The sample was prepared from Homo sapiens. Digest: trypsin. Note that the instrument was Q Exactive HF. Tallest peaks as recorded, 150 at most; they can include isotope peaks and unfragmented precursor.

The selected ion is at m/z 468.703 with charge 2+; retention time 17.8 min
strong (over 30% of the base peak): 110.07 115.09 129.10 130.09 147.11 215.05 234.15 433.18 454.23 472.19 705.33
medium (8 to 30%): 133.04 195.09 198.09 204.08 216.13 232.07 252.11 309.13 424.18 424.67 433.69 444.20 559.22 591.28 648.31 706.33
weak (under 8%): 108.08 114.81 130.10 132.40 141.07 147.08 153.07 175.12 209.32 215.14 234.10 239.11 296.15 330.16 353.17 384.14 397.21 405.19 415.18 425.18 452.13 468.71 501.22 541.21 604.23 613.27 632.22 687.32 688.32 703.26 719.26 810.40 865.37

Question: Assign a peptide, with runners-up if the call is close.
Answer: AC(+57.02)GGHGYSK - 99%

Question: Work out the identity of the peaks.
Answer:
705.33 → y7
129.10 → y1-H2O
433.18 → y8++
110.07 → imm(H)
454.23 → y4
147.11 → y1
234.15 → y2
130.09 → y1-NH3
706.33 → y7 isotope
424.67 → y8-NH3++
591.28 → y5
204.08 → a2
309.13 → internal-GGHG
232.07 → b2
252.11 → internal-GGH
433.69 → y8++ isotope
133.04 → imm(C(cam))
648.31 → y6
424.18 → y8-H2O++
195.09 → internal-GH
216.13 → y2-H2O
397.21 → y3
353.17 → y7++
687.32 → y7-H2O
425.18 → y8-NH3++ isotope
296.15 → y5++
865.37 → y8
688.32 → y7-H2O isotope
703.26 → b7
415.18 → internal-GHGY
130.10 → y1-H2O isotope